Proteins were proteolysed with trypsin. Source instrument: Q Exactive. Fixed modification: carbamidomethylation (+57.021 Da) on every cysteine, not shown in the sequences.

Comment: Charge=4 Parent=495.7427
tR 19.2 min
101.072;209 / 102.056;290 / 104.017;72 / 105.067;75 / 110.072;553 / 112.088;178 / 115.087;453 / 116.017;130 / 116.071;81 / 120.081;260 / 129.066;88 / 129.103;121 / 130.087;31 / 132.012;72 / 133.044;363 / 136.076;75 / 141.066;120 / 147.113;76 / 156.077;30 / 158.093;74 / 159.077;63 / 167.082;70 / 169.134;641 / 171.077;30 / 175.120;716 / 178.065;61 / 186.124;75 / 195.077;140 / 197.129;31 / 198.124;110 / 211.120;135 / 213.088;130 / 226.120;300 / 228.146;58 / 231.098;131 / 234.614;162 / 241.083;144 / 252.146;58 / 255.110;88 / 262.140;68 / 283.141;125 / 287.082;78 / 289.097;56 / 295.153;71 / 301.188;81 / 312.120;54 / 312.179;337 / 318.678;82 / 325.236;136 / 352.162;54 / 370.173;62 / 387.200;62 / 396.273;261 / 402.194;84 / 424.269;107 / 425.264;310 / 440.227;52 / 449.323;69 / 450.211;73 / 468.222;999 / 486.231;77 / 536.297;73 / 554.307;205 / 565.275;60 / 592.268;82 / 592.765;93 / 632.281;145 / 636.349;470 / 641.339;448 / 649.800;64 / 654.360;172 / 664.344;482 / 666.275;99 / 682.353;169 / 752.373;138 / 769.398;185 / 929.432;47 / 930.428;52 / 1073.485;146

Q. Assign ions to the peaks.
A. 101.072 is immonium Q | 102.056 is a1 | 110.072 is immonium H | 112.088 is immonium R-NH3 | 133.044 is immonium C(cam) | 158.093 is y1-NH3 | 169.134 is PV-CO internal | 175.120 is y1 | 197.129 is PV internal | 198.124 is PQ-CO internal | 226.120 is PQ internal | 228.146 is AR internal | 231.098 is a2 | 234.614 is b4-H2O^2 | 241.083 is b2-H2O | 283.141 is b5-H2O^2 | 289.097 is CQ internal | 295.153 is y2-NH3 | 312.120 is b3-H2O | 312.179 is y2 | 370.173 is PQGS internal | 424.269 is ARPV internal | 425.264 is y3 | 468.222 is b4-H2O | 486.231 is b4 | 536.297 is y4-H2O | 554.307 is y4 | 565.275 is b5-H2O | 592.268 is y10-H2O^2 | 592.765 is y10-NH3^2 | 641.339 is y5 | 649.800 is y11^2 | 654.360 is a6 | 664.344 is b6-H2O | 682.353 is b6 | 752.373 is y6-NH3 | 769.398 is y6 | 929.432 is y7 | 930.428 is y7 iso1 | 1073.485 is y9

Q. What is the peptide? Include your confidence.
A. EEARPVPQGSCQSELHR (confidence 0.99)

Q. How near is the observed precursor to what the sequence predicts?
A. By calculation the m/z is 495.7393, which means an error of +6.9 ppm.

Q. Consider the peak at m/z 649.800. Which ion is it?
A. What appears at m/z 649.800 is y11^2, namely the last 11 residues (PQGSCQSELHR), charge 2+.